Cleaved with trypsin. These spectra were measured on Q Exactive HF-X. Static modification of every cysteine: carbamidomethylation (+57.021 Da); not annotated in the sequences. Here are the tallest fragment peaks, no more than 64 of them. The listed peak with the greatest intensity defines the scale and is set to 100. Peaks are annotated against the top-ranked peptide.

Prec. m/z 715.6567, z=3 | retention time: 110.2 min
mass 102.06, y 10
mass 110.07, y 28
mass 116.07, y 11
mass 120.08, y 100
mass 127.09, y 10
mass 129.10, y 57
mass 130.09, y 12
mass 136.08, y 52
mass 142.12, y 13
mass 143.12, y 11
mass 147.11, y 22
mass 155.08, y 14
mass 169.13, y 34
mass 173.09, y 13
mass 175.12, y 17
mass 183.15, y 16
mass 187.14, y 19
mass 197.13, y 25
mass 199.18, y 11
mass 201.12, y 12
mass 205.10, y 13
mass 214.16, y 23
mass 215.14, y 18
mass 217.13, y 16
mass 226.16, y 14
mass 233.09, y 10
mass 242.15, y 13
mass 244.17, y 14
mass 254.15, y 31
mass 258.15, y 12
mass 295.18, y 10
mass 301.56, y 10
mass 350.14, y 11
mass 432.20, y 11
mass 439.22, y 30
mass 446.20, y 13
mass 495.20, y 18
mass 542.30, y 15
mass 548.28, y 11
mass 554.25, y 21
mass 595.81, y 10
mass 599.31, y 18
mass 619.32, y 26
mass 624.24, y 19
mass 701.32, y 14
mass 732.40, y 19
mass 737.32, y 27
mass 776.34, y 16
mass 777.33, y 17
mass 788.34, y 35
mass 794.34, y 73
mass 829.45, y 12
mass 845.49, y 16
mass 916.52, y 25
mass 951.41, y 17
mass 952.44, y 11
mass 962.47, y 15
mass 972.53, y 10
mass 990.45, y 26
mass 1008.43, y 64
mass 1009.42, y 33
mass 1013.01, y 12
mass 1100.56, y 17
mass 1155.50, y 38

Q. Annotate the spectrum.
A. 147.11: y1 +K, 439.22: y3 +YE, 554.25: y4 +D, 701.32: y5 +F, 788.34: y6 +S, 951.41: y7 +Y, 1008.43: y8 +G, 1155.50: y9 +F, 495.20: b5, 624.24: b6 +E, 737.32: b7 +L, 794.34: b8 +G, 446.20: b9++ +P, 990.45: b10 +V, 129.10: y1-H2O, 130.09: y1-NH3, 258.15: y2-H2O, 776.34: b8-H2O, 962.47: a10, 127.09: internal-GP-CO, 155.08: internal-GP, 169.13: internal-PV-CO, 197.13: internal-PV, 205.10: internal-FG, 254.15: internal-GPV, 350.14: internal-SFD, 102.06: Imm-E, 110.07: Imm-H, 120.08: Imm-F, 136.08: Imm-Y

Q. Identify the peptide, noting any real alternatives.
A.
#1 ANHGDELGPVFGYSFDYEK (almost certain, 99%)